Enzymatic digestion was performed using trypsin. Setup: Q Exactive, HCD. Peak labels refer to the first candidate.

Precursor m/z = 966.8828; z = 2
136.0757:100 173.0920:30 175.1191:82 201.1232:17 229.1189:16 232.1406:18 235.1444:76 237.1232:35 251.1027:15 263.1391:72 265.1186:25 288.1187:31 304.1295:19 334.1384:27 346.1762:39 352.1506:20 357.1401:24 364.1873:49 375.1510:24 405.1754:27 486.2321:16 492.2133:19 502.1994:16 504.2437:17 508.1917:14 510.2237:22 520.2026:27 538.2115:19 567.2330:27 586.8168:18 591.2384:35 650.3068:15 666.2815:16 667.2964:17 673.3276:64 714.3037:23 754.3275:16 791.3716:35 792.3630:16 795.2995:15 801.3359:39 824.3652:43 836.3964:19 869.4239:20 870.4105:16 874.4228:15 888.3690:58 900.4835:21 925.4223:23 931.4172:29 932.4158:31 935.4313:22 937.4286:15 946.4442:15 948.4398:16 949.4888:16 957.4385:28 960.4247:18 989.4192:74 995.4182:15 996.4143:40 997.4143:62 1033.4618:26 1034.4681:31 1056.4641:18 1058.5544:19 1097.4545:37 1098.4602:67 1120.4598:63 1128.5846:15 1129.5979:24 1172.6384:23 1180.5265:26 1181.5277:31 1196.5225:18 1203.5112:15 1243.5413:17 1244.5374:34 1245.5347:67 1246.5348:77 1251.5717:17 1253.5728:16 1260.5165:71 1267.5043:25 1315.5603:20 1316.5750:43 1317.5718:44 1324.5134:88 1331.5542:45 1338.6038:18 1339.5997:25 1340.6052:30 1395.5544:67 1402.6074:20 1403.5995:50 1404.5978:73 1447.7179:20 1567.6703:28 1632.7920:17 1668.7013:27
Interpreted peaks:
136.0757 Imm-Y
173.0920 b2+
175.1191 y1+
288.1187 b3+
357.1401 b4-H2O+
375.1510 b4+
520.2026 b5-H2O+
538.2115 b5+
567.2330 y4+
591.2384 b6-H2O+
650.3068 y5-CH4SO+
714.3037 y5+
795.2995 b8-H2O+
801.3359 y6+
888.3690 y7+
925.4223 y8-CH4SO+
989.4192 y8+
1056.4641 y9-CH4SO+
1120.4598 y9+
1260.5165 y11-CH4SO+
1267.5043 y10+
1324.5134 y11+
1331.5542 y12-CH4SO+
1395.5544 y12+
Candidate peptides:
#1 TADSYAGM(+15.99)MTSSFNM(+15.99)MR - 0.50
#2 TADSYAGM(+15.99)MTSSFNMM(+15.99)R - 0.50
Positional isomers that this scan does not fully resolve.
Measured neutral mass: 1931.751 Da